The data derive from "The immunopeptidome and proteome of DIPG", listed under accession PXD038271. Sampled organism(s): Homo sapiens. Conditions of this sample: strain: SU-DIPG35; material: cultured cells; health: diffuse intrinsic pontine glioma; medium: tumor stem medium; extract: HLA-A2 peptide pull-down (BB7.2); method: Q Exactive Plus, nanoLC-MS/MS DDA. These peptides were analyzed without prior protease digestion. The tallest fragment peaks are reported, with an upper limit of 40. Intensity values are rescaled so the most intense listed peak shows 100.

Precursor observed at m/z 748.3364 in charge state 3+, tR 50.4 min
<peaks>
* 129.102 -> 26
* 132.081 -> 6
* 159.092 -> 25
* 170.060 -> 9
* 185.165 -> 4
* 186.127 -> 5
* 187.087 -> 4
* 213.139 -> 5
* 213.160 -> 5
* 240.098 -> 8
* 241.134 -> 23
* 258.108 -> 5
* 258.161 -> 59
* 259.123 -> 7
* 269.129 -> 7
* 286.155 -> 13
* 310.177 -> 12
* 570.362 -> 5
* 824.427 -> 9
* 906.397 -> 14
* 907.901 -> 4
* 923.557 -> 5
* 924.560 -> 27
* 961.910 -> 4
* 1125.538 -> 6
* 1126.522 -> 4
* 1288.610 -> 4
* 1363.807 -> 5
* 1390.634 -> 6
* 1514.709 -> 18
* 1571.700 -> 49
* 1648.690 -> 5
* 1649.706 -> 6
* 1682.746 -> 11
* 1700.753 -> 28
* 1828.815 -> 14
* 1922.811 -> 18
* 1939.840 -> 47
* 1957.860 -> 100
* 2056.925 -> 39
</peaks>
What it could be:
* WVEQEGPEYWDRETQKY [very high, 99%]
Mods: none; Monoisotopic mass: 2241.9967 Da; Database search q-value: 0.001; Measured neutral mass: 2241.987 Da
Identified fragments:
- y2 +KY, 310.177
- y6, 824.427
- y8 +WD, 1125.538
- y9 +Y, 1288.610
- y11 +PE, 1514.709
- y12 +G, 1571.700
- y13 +E, 1700.753
- y14 +Q, 1828.815
- y15 +E, 1957.860
- y16 +V, 2056.925
- b2 +WV, 286.155
- y13-H2O, 1682.746
- y14-NH3 2+, 906.397
- y15-H2O, 1939.840
- a2, 258.161
- int(EQ-H2O), 240.098
- int(EQ), 258.108
- imm. W, 159.092